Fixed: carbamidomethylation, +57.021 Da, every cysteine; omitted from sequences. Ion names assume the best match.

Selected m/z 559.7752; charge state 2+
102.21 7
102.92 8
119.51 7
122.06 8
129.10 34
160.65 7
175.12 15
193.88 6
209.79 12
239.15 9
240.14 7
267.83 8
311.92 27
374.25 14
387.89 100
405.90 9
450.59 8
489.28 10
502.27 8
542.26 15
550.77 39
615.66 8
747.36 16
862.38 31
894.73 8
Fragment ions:
ion	m/z
y1 +R	175.12
y3 +KA	374.25
y4 +D	489.28
y6 +EE	747.36
y7 +D	862.38
b2-H2O	239.15
b2-NH3	240.14
precursor-H2O++	550.77
Interpretation: QKDEEDKAR
Conf.: confident, 99%
PTMs: none
Formula: C44H75N15O19
Calculated mass: 1117.5364 Da
Backbone bonds with an ion: 5 of 8
Observed mass: 1117.536 Da
Residues whose order the peaks leave open: Q1-K2, K7-A8

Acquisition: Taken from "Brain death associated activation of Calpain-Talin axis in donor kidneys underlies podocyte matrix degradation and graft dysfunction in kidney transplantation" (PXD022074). Species of origin: Homo sapiens. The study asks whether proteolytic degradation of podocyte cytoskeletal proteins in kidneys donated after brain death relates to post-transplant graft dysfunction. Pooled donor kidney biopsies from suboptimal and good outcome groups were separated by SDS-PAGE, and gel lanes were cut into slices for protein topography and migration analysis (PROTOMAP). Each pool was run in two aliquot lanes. Conditions of this sample: run type: fraction series; material: kidney cortex biopsy, pooled; fraction: gel slice 16. Protease: trypsin. What were the spectra measured on? Q Exactive HF.